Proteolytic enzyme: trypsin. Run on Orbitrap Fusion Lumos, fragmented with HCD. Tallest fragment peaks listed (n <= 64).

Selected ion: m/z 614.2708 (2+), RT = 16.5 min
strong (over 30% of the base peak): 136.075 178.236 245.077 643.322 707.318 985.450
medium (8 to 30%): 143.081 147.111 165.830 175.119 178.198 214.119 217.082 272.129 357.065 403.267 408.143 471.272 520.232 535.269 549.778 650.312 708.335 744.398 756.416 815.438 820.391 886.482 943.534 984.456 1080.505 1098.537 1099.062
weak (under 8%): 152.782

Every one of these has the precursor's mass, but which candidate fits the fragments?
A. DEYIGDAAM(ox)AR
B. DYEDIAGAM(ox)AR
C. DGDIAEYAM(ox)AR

A, peptide DEYIGDAAM(ox)AR. b and y ions that find a matching peak: 6 for A, 3 for B and 1 for C.

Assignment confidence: 0.99
Assigned peaks:
m/z 707.318: y7
m/z 245.077: b2
m/z 643.322: y7-CH4SO
m/z 136.075: Imm-Y
m/z 408.143: b3
m/z 820.391: y8
m/z 217.082: a2
m/z 535.269: y5
m/z 471.272: y5-CH4SO
m/z 175.119: y1